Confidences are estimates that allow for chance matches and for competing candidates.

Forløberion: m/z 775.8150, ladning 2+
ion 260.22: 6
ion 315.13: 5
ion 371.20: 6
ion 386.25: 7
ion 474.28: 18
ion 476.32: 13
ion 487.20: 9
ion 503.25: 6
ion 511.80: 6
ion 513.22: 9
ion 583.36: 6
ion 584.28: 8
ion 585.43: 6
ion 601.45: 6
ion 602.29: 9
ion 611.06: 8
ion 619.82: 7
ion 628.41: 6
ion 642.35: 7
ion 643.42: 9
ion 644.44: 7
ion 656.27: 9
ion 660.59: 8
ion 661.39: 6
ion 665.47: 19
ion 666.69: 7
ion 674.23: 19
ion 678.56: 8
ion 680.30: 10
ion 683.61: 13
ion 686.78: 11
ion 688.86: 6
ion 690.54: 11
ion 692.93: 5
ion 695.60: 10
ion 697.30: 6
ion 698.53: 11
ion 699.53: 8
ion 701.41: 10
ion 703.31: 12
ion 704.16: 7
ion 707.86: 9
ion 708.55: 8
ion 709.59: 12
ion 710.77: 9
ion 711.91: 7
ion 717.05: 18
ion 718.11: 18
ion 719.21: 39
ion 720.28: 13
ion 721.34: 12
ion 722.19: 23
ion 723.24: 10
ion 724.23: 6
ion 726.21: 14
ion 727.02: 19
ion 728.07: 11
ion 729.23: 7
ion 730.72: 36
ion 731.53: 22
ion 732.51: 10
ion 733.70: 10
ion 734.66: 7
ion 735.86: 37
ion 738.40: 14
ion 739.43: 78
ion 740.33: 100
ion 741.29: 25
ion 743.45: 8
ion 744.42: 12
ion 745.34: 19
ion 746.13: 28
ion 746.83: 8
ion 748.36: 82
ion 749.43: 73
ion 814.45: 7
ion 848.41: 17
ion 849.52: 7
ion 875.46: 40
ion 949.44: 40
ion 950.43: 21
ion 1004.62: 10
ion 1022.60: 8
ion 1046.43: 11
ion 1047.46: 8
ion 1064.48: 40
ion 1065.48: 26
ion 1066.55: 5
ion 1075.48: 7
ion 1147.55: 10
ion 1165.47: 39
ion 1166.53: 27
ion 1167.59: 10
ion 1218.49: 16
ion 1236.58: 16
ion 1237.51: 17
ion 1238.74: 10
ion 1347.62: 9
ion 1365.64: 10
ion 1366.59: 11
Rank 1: GQEATDTEY(ph)SEIK
P(correct): 99%
Molecular formula: C61H96N15O30P
Monoisotopic mass: 1549.6185 Da
Mass error: -2.0 ppm
Matched intensity: 28%
Protein: Sialic acid-binding Ig-like lectin 9 (SIGLEC9, Q9Y336)
Observed mass: 1549.615 Da
Order taken from the database: G1-Q2, S10-E11, I12-K13
Annotation: {"y2": 260.22, "y4": 476.32, "y5": 719.21, "y6": 848.41, "y7": 949.44, "y8": 1064.48, "y9": 1165.47, "y9++": 583.36, "y10": 1236.58, "y11": 1365.64, "b3": 315.13, "b4": 386.25, "b5": 487.20, "b6": 602.29, "b7": 703.31, "b9": 1075.48, "y3-H2O": 371.20, "y5-H2O": 701.41, "y8-H2O": 1046.43, "y10-H2O": 1218.49, "b6-H2O": 584.28, "b8-H2O": 814.45, "b7 isotope": 704.16, "y5 isotope": 720.28, "y6 isotope": 849.52, "y7 isotope": 950.43, "y8-H2O isotope": 1047.46, "y8 isotope": 1065.48, "y9 isotope": 1166.53}

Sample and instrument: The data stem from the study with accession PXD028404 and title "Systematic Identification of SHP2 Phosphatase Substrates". The biological material was derived from Homo sapiens. Conditions of this sample: strain: HEK293 SHP2 knockout; material: cells; genotype: SHP2 C459S/D425A substrate-trapping mutant; treatment: EGF; extract: global, PT66 phosphotyrosine antibody and PolyMAC enrichment. Protein digestion was performed with trypsin. Instrument = LTQ Orbitrap Velos; fragmentation = CID. Fragment masses are of low resolution, good to about 0.5 m/z.